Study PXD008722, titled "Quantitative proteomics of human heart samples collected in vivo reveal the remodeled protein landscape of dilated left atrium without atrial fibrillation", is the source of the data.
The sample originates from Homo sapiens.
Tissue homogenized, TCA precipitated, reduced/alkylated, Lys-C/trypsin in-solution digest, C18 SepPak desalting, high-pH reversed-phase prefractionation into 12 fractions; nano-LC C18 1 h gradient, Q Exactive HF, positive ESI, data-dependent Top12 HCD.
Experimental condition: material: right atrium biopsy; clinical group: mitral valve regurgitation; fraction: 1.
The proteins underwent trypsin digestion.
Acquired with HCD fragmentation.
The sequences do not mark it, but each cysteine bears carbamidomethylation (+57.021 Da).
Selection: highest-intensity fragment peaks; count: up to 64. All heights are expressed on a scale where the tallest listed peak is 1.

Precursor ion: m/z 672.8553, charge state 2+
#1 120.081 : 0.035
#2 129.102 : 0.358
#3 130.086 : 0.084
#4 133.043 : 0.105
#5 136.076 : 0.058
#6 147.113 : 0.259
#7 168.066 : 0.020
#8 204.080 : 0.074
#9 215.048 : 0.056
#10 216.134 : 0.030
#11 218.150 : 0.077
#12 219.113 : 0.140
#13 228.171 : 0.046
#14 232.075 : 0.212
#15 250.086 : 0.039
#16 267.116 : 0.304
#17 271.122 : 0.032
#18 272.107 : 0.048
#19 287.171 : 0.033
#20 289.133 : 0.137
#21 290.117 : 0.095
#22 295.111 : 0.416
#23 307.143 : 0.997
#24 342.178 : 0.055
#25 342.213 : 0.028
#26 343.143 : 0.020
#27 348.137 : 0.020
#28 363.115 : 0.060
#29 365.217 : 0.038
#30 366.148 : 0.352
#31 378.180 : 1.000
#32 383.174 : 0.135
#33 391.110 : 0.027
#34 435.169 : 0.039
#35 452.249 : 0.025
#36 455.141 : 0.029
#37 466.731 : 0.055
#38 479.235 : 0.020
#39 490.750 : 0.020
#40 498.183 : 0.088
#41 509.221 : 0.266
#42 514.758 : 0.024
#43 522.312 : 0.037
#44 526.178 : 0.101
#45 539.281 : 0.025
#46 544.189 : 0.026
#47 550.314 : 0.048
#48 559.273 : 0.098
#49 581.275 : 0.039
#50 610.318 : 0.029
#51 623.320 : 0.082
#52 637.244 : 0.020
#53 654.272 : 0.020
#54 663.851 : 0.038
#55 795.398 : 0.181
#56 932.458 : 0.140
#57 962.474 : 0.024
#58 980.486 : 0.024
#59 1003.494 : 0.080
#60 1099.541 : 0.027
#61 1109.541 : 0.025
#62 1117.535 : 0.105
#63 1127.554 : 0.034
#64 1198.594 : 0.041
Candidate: VKNAHGQASSFAK, 0.99
Modified residues: none | Monoisotopic mass: 1343.6946 Da | Bonds covered: 11 of 12 | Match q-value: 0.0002 | Source protein: Myomesin-3 (MYOM3, Q5VTT5) | Location: 232-244 | Observed mass: 1343.696 Da | Order not fixed by the main ion series: G6-Q7
Ion assignments:
mz,ion
120.08,Imm-F
129.10,y1-H2O+
130.09,y1-NH3+
147.11,y1+
218.15,y2+
228.17,b2+
342.21,b3+
365.22,y3+
452.25,y4+
466.73,y9++
490.75,b10++
522.31,a5+
539.28,y5+
550.31,b5+
559.27,y11++
610.32,y6+
623.32,y12++
663.85,precursor-H2O++
795.40,y8+
932.46,y9+
962.47,b10-H2O+
980.49,b10+
1003.49,y10+
1109.54,b11-H2O+
1117.54,y11+
1127.55,b11+
1198.59,b12+